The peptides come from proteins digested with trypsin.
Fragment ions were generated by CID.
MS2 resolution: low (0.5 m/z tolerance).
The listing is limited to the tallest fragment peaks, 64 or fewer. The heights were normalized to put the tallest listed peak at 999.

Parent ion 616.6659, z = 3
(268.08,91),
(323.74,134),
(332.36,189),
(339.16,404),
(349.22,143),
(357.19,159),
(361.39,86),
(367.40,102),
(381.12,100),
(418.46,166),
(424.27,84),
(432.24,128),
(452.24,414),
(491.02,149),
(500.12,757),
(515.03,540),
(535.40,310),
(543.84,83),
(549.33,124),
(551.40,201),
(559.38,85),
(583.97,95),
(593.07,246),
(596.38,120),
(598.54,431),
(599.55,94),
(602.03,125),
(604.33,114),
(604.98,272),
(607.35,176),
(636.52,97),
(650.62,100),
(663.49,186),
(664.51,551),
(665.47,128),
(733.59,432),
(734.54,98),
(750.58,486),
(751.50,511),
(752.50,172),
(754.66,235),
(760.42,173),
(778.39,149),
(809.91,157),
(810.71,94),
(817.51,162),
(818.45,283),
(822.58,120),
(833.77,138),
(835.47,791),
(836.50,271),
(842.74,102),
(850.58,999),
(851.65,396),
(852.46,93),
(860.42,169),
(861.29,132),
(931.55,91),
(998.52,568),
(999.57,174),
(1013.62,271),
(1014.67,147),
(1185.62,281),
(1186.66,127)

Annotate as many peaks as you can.
349.22 = y(3), 535.40 = y(5), 663.49 = y(6), 778.39 = y(7), 835.47 = y(8), 418.46 = y(8)++, 998.52 = y(9), 500.12 = y(9)++, 549.33 = y(10)++, 593.07 = y(11)++, 754.66 = y(14)++, 551.40 = b(5), 664.51 = b(6), 751.50 = b(7), 850.58 = b(8), 1013.62 = b(9), 1185.62 = b(11), 750.58 = b(14)++, 760.42 = y(7)-H2O, 818.45 = y(8)-NH3, 733.59 = b(7)-H2O, 636.52 = a(6), 665.47 = b(6) isotope, 734.54 = b(7)-H2O isotope, 752.50 = b(7) isotope, 836.50 = y(8) isotope, 999.57 = y(9) isotope, 1014.67 = b(9) isotope, 1186.66 = b(11) isotope

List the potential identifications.
[Acetyl]-AARPLISVYGDKGETTK - 99%

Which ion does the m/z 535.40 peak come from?
The peak at m/z 535.40 is the ion y(5), which here means the last 5 residues (GETTK), charge 1+.

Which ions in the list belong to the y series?
y3, y5, y6, y7, y8, y9, y10, y11 and y14.